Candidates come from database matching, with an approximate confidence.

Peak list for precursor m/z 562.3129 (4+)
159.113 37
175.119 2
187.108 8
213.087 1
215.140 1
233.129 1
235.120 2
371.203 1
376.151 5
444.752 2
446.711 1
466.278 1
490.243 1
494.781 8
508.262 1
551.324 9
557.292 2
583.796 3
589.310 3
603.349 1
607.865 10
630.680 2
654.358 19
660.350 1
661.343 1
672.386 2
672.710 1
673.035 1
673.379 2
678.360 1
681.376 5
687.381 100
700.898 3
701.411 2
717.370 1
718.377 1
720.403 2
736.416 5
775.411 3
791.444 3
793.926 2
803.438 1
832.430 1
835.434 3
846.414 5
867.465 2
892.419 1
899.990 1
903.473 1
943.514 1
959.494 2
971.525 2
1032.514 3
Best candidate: SVVARFDAGELITQRELVSR (very strong)
Modified residues: none
Formula: C97H164N30O31
Precursor mass error: +2.1 ppm
Bond coverage: 15 of 19
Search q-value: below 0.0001
Observed mass: 2245.222 Da
Residues the ladder does not order: T13-R15, E16-L17, V18-S19
Labelled peaks:
- 159.113: a2
- 175.119: y1
- 187.108: b2
- 215.140: IT internal
- 490.243: ARFD internal
- 494.781: y8(2+)
- 551.324: y9(2+)
- 603.349: y5
- 607.865: y10(2+)
- 630.680: y16(3+)
- 654.358: y17(3+)
- 672.386: y11(2+)
- 687.381: y18(3+)
- 700.898: y12(2+)
- 720.403: y19(3+)
- 736.416: y13(2+)
- 775.411: b7
- 793.926: y14(2+)
- 867.465: y15(2+)
- 903.473: b9
- 943.514: b17(2+)
- 971.525: y8-NH3
- 1032.514: b10

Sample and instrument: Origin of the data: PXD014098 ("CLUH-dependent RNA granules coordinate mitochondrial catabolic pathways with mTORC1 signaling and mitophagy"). The sample derives from Mus musculus. The sample: material: primary hepatocytes; genotype: liver-specific Cluh knockout. Protease for the digest: trypsin. Run on Q Exactive, fragmented with HCD.